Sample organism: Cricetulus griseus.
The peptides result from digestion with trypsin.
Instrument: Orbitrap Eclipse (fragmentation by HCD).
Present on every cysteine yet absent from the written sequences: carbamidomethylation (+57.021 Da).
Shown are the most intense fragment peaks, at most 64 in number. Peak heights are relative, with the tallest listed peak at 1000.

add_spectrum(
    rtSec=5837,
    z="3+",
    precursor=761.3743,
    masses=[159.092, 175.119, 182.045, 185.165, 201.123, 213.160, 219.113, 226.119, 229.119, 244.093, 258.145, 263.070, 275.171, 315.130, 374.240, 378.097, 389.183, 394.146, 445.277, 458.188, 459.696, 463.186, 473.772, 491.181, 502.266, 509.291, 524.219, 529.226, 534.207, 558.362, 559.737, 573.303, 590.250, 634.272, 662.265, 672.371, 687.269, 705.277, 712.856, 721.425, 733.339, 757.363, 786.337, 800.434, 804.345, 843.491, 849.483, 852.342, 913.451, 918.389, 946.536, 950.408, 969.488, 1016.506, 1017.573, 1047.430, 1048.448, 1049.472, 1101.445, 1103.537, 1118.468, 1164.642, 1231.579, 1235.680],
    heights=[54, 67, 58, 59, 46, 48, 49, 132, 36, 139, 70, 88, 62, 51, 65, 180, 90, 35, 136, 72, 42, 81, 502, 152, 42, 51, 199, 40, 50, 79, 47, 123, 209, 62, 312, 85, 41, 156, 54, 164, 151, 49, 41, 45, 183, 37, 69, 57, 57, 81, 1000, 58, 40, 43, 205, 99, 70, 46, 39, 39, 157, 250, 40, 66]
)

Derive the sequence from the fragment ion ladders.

The precursor at m/z 761.3743, charge 3+, has a neutral mass of 2281.101 Da.

y series from the C-terminal end, starting value H2O + H+ (19.018):
y2 275.171: +256.153 = possibly K + Q
y3 374.240: +99.069 = V
y4 445.277: +71.037 = A
y5 558.362: +113.085 = L/I
y6 721.425: +163.063 = Y
y7 849.483: +128.058 = Q
y8 946.536: +97.053 = P
y9 1017.573: +71.037 = A
y10 1164.642: +147.069 = F
y11 1235.680: +71.038 = A
From the last y ion to the whole peptide (MH+): 1046.43 = residues not identified by this step

For the b series, read from the N-terminus and start from a proton (1.007):
b2 263.070: +262.063 = possibly D + M(+15.99), or M + M
b3 378.097: +115.027 = D
b4 491.181: +113.084 = L/I
b5 590.250: +99.069 = V
b6 705.277: +115.027 = D
b7 804.345: +99.068 = V
b8 918.389: +114.044 = N
b9 1047.430: +129.041 = E
b10 1118.468: +71.038 = A

Combined: [262.063]DLVDVNEAFAPQYLAV[256.153]. These steps give only the mass of each gap. Mass does not tell L from I, so L stands for either.

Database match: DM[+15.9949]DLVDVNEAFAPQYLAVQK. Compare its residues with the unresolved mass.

262.063: DM[+15.9949], 262.062 by calculation
256.153: QK, 256.154 by calculation
Calculated mass 2281.094 Da; observed 2281.101 Da.

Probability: 0.99
Fragment annotation: internal LV-CO = 185.165, internal DL-CO = 201.123, internal LV = 213.160, internal AF = 219.113, internal PQ = 226.119, internal DL = 229.119, internal NE = 244.093, y2-NH3 = 258.145, b2 = 263.070, y2 = 275.171, internal NEA = 315.130, y3 = 374.240, b3 = 378.097, internal PQY = 389.183, y4 = 445.277, internal DVNE = 458.188, a4 = 463.186, y8²⁺ = 473.772, b4 = 491.181, internal PQYL = 502.266, y9²⁺ = 509.291, y5 = 558.362, internal PQYLA = 573.303, b5 = 590.250, internal PQYLAV = 672.371, b6-H2O = 687.269, b6 = 705.277, y6 = 721.425, b7-H2O = 786.337, b7 = 804.345, y7 = 849.483, b8 = 918.389, y8 = 946.536, y9 = 1017.573, b9 = 1047.430, b10-NH3 = 1101.445, b10 = 1118.468, y10 = 1164.642, y11 = 1235.680